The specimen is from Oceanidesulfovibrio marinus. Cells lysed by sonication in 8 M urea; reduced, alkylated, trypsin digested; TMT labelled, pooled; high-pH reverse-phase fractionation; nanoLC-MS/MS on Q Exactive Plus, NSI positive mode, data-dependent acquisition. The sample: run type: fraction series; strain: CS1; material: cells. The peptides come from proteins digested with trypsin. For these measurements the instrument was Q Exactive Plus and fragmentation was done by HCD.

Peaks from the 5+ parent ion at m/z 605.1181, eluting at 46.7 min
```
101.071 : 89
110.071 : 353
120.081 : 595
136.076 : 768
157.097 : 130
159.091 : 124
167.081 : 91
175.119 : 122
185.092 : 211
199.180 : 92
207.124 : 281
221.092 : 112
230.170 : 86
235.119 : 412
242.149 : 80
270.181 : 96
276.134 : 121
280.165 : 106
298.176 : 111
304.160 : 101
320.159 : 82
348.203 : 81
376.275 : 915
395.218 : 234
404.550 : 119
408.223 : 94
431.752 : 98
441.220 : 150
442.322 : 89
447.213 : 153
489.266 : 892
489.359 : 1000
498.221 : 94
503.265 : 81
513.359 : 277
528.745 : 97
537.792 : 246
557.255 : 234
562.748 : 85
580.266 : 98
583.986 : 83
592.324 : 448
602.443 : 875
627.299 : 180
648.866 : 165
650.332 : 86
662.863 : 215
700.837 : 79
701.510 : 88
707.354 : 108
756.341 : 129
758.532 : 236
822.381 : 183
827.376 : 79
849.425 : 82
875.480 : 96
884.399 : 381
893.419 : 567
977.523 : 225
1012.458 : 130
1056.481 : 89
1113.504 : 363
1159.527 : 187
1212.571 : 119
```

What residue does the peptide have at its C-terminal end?
R (arginine).

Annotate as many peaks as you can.
489.27: b7(2+), 120.08: Imm-F, 884.40: y7, 110.07: Imm-H, 513.36: b3, 537.79: b8(2+), 977.52: b7, 662.86: b10(2+), 1159.53: y9, 627.30: y4, 441.22: y3, 1012.46: y8, 756.34: y5, 159.09: Imm-W, 175.12: y1, 404.55: b9(3+), 298.18: internal IPS, 280.17: internal IPS-H2O, 304.16: y2, 580.27: y9(2+), 431.75: b6(2+), 875.48: b15(2+), 498.22: y8-NH3(2+), 442.32: b2, 101.07: Imm-Q, 230.17: cleaved tag, 583.99: b15(3+), 849.43: y15(2+), 348.20: internal PHI, 242.15: internal IAG, 827.38: y6, 700.84: y12(2+)

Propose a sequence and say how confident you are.
[TMT6plex]-VIAPHDDPHIPSIAGIFQGAEWHER
Confidence: 99%